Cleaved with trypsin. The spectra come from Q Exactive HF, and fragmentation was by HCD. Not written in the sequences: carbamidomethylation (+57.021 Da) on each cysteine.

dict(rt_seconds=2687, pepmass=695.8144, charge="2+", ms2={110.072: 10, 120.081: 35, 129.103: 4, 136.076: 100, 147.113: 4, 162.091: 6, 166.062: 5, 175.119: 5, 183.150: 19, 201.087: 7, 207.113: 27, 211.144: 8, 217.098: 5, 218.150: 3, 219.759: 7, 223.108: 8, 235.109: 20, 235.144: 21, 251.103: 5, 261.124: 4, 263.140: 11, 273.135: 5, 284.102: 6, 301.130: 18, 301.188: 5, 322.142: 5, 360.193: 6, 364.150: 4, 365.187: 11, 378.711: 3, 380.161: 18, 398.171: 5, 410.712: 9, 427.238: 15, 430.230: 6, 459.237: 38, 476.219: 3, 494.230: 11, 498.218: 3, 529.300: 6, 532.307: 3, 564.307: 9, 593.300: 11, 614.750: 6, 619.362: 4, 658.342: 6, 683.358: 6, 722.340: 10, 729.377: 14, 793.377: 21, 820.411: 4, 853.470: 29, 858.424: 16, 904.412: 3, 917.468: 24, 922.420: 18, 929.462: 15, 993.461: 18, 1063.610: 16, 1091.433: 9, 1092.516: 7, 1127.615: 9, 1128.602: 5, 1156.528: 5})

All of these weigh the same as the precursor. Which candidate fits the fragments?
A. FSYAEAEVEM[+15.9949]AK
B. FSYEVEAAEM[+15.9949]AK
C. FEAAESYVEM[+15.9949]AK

The answer is A.

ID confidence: 99%
Explained peaks: 120.08 F immonium | 129.10 y1-18 | 136.08 Y immonium | 147.11 y1 | 201.09 int. AE | 207.11 a2 | 217.10 b2-18 | 218.15 y2 | 223.11 int. SY-28 | 235.11 b2 | 251.10 int. SY | 301.19 y3-64 | 322.14 int. SYA | 364.15 int. YAE | 365.19 y3 | 380.16 b3-18 | 398.17 b3 | 430.23 y4-64 | 476.22 y4-18 | 494.23 y4 | 529.30 y5-64 | 593.30 y5 | 658.34 y6-64 | 722.34 y6 | 729.38 y7-64 | 793.38 y7 | 858.42 y8-64 | 904.41 y8-18 | 922.42 y8 | 929.46 y9-64 | 993.46 y9 | 1092.52 y10-64 | 1156.53 y10